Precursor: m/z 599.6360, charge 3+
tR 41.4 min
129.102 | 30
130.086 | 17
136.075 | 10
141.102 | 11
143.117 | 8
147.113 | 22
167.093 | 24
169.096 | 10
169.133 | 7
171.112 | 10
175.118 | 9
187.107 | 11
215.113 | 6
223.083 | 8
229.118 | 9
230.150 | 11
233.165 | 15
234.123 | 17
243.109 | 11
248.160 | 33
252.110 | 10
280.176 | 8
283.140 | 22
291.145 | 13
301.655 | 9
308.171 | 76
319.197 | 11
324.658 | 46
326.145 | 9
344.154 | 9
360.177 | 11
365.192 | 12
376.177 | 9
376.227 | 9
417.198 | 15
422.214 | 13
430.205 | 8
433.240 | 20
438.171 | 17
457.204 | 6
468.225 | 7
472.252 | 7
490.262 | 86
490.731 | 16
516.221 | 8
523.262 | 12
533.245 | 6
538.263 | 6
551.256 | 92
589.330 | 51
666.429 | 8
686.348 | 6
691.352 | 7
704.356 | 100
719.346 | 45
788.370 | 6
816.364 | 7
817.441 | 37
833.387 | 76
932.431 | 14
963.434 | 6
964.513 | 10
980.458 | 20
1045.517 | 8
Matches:
#1 [+57.0215]-LHGGEPANFLDVGGGATK	more likely than not
#2 LH[+57.0215]GGEPANFLDVGGGATK	less likely
Same sequence; the site is what is uncertain.
From protein: Succinate--CoA ligase [ADP-forming] subunit beta (sucC, P0A838) | Protein's organism: Escherichia coli
Marked peaks, taking the likeliest candidate: {"y1-H2O": 129.102, "y1-NH3": 130.086, "internal PA-CO": 141.102, "a1": 143.117, "y1": 147.113, "internal PA": 169.096, "b1": 171.112, "internal LD": 229.118, "y2-H2O": 230.150, "internal GGGA": 243.109, "y2": 248.160, "internal HGG": 252.110, "a2": 280.176, "internal PAN": 283.140, "b2": 308.171, "y3": 319.197, "b6(2+)": 324.658, "b7(2+)": 360.177, "b3": 365.192, "b8(2+)": 417.198, "b4": 422.214, "internal PANF": 430.205, "y5": 433.240, "y6-H2O": 472.252, "y6": 490.262, "b9(2+)": 490.731, "a5": 523.262, "b5-H2O": 533.245, "b10-H2O(2+)": 538.263, "b5": 551.256, "y7": 589.330, "y8-H2O": 686.348, "a7": 691.352, "y8": 704.356, "b7": 719.346, "b8-NH3": 816.364, "y9": 817.441, "b8": 833.387, "b9-NH3": 963.434, "y10": 964.513, "b9": 980.458}

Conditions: Organism: Escherichia coli. Digestion: trypsin. Mass spectrometer: Q Exactive. Fragmentation method: HCD.